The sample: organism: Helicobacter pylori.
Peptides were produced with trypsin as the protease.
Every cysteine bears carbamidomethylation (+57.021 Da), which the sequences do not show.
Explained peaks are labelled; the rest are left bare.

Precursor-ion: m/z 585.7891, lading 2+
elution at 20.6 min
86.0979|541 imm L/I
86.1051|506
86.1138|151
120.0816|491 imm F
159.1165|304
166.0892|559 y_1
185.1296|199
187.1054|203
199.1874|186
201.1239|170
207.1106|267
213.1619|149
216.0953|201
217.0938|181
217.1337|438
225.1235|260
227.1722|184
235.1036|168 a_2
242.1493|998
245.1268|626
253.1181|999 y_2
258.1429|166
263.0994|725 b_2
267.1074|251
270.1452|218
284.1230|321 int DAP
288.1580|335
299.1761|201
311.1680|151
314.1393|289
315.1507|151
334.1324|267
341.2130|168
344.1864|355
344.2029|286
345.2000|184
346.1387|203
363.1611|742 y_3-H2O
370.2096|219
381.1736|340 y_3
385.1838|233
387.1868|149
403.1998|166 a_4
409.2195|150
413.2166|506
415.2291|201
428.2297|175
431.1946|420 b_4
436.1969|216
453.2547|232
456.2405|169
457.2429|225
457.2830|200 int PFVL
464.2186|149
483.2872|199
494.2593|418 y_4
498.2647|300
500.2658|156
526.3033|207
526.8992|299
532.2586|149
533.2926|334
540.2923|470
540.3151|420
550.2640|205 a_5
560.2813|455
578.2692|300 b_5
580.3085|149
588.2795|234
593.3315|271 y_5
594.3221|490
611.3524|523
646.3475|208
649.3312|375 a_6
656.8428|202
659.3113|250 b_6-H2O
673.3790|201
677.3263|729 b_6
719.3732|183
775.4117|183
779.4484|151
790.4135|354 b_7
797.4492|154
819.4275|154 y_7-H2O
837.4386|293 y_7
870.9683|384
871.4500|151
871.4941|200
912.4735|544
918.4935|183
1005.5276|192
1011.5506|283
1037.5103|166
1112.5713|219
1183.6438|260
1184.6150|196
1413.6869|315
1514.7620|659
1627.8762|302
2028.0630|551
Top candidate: FDAPFVLQSF
Estimated probability: 0.99
Error: -10.3 ppm
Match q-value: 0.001
From protein: Aconitate hydratase B (acnB, P56418)
Position in protein: 424-433
Observed mass: 1169.564 Da
Peptide ends: one end was not made by the enzyme
Order not fixed by the main ion series: F1-D2